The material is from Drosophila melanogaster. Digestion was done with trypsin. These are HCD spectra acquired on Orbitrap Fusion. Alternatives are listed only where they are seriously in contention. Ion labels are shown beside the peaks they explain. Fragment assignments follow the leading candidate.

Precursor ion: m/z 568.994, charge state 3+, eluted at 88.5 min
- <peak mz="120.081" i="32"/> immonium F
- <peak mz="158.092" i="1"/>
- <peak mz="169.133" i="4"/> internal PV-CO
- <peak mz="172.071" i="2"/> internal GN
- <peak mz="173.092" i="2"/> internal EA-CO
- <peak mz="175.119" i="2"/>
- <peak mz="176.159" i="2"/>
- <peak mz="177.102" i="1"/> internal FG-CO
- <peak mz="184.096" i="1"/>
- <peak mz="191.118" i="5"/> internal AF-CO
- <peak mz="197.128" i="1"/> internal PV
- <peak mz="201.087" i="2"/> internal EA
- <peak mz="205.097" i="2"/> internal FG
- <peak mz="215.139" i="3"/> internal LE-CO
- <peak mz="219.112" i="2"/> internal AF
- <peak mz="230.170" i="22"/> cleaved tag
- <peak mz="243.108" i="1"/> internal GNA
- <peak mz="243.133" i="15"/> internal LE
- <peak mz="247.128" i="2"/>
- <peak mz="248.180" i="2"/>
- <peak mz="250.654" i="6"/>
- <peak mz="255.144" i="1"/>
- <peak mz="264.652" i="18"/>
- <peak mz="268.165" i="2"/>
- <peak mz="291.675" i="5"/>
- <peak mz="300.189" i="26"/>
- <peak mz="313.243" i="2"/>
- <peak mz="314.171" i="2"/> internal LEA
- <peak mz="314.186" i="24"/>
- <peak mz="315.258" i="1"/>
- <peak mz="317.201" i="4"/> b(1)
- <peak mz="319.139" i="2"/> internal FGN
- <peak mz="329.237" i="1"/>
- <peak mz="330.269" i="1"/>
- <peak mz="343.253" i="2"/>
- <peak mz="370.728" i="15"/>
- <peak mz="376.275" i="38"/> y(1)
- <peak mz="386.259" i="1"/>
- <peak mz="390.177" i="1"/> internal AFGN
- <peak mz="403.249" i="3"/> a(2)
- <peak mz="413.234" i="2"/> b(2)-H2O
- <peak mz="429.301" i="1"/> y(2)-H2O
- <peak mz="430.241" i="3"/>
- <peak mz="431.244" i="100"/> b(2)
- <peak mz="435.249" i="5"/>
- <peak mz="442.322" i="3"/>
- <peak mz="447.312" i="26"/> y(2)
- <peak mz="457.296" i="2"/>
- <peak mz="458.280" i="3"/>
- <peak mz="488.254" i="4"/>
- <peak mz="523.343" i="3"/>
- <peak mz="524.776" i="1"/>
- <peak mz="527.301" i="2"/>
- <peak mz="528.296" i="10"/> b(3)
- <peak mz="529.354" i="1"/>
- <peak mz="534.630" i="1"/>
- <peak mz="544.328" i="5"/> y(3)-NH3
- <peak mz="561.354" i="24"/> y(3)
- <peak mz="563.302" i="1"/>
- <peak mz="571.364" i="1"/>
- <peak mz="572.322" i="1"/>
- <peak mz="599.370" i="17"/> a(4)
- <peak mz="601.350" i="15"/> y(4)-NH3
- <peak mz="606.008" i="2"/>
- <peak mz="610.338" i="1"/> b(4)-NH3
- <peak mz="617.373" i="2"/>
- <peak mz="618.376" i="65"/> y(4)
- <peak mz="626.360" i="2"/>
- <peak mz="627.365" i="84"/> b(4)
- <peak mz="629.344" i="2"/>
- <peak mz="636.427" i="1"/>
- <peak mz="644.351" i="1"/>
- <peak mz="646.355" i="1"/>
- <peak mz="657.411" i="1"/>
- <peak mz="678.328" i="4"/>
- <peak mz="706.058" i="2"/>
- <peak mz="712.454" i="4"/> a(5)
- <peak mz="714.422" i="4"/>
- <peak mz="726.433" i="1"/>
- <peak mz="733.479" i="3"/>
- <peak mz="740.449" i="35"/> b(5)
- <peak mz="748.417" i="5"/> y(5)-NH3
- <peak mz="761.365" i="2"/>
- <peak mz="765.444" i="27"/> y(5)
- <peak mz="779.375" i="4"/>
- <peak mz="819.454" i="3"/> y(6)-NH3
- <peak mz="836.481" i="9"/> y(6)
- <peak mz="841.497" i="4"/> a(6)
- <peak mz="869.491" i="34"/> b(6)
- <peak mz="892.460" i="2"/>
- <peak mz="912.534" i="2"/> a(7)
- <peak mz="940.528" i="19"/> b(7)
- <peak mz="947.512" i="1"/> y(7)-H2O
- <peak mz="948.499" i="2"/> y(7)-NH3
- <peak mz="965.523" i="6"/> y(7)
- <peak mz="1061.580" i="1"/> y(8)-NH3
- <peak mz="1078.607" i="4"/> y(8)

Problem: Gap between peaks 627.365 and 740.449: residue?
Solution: Measured gap 113.084 versus residue mass 113.084: a match to leucine or isoleucine (L/I).

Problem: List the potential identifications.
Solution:
1. (tmt)-SNPVLEAFGNAK(tmt), probability 99%

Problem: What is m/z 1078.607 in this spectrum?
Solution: m/z 1078.607 is y(8): the last 8 residues (LEAFGNAK), charge 1+.